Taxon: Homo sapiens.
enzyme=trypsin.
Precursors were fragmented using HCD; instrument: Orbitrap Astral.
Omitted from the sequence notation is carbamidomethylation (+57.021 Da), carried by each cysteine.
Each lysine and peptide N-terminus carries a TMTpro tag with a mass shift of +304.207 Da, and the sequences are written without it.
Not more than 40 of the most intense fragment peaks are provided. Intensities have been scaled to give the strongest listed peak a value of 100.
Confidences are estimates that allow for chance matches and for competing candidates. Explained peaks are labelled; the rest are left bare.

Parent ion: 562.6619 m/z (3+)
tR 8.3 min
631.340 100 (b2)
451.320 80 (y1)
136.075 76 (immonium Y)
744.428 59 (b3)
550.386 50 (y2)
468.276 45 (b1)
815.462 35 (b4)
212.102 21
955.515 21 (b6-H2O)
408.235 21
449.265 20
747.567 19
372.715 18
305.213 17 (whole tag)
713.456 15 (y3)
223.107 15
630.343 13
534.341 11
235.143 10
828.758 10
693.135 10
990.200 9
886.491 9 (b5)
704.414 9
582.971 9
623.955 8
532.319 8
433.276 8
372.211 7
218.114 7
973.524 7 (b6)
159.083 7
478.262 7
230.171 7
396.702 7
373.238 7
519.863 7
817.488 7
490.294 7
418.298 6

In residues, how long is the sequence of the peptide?
9 residues in total.

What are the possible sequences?
1. YYIAASYVK (high)

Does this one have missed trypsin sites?
None were missed.

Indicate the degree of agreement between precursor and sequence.
With a calculated m/z of 562.6635, the error comes to -2.8 ppm.

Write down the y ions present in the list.
y1, y2 and y3.